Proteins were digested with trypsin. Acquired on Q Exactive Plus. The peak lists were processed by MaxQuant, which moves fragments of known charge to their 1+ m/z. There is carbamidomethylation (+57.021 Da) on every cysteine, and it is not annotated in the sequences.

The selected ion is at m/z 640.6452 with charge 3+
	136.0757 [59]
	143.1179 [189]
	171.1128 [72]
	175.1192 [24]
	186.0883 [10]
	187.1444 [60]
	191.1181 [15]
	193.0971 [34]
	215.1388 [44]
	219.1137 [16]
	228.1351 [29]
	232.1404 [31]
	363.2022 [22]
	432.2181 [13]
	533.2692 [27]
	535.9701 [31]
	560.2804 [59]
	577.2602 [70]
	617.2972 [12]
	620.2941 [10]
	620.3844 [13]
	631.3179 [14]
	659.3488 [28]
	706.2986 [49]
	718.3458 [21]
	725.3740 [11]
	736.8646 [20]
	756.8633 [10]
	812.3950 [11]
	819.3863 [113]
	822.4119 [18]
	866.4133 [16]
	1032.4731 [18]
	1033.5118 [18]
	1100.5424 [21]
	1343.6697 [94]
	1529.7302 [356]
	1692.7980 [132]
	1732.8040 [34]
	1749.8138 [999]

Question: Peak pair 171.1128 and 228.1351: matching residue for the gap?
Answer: A gap of 57.0223 fits glycine (G), residue mass 57.0215.

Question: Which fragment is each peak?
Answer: 175.12 -> y1 | 232.14 -> y2 | 432.22 -> y4 | 533.27 -> y5 | 718.35 -> y7 | 1100.54 -> y11 | 1343.67 -> y13 | 736.86 -> y14^2+ | 1529.73 -> y15 | 1692.80 -> y16 | 1749.81 -> y17 | 171.11 -> b2 | 228.14 -> b3 | 577.26 -> b6 | 756.86 -> y15-17^2+ | 1732.80 -> y17-17 | 866.41 -> y17-18^2+ | 143.12 -> a2 | 186.09 -> int. NA | 136.08 -> immonium Y

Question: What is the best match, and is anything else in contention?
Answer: AVGYGESRPVADNATAEGR [99%]

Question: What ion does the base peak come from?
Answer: The peak at m/z 1749.8138 is assigned to y17, which represents the last 17 residues (GYGESRPVADNATAEGR), charge 1+.